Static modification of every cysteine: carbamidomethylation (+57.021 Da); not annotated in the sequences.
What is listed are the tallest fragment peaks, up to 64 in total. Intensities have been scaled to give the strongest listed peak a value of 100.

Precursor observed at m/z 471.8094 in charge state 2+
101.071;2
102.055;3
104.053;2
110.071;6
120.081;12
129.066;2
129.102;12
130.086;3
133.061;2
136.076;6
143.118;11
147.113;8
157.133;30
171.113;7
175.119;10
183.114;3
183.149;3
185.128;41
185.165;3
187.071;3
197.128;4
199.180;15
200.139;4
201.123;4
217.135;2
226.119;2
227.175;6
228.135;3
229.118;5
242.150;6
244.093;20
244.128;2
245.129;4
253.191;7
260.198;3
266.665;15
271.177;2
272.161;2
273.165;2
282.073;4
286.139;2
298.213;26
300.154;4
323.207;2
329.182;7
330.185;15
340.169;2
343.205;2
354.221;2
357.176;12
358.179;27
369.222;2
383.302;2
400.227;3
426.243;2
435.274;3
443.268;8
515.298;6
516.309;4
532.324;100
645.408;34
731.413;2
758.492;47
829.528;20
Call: LAIIPFIR, high
Modifications: none; Calculated mass: 941.6062 Da; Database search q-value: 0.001
Marked peaks: y4 (532.324); y6 (758.492); b2 (185.128); y5 (645.408); a2 (157.133); b3 (298.213); y7 (829.528); y4++ (266.665); internal II-CO (199.180); immonium F (120.081); y1 (175.119); internal II (227.175); y4-NH3 (515.298); internal PF (245.129); y3 (435.274); internal PF-CO (217.135); y2-NH3 (271.177); y5++ (323.207)

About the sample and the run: Proteolysis was carried out with trypsin. Precursors were fragmented using HCD; instrument: Orbitrap Exploris 480.